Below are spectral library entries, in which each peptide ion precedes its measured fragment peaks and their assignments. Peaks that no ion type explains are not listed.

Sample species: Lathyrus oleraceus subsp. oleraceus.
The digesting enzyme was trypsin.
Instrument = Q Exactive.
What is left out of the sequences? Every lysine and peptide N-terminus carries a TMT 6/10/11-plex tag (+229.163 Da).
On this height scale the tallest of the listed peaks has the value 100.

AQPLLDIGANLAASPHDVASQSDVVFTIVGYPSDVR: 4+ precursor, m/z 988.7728
120.0809 | 37 <imm. F>;
175.1193 | 30 <y1>;
230.1700 | 22 <intact tag>;
235.1190 | 12 <internal-PH>;
274.1871 | 100 <y2>;
300.1184 | 11 <internal-PSD>;
301.2072 | 14 <b1>;
350.1459 | 13 <internal-PHD>;
429.2660 | 43 <b2>;
556.2722 | 16 <y5-NH3>;
573.2992 | 27 <y5>;
639.4022 | 27 <b4>;
736.3631 | 18 <y6>;
752.4856 | 21 <b5>;
793.3831 | 63 <y7>;
867.5136 | 85 <b6>;
892.4501 | 47 <y8>;
980.5986 | 32 <b7>;
1005.5348 | 12 <y9>;
1037.6185 | 35 <b8>;
1108.6555 | 20 <b9>;
1222.7010 | 12 <b10>;
1253.6520 | 14 <y11>;
1335.7814 | 50 <b11>;
1564.8921 | 11 <b14>;
1914.0319 | 19 <b17>;
2013.1012 | 20 <b18>;
2084.1348 | 20 <b19>
Posterior probability: 99%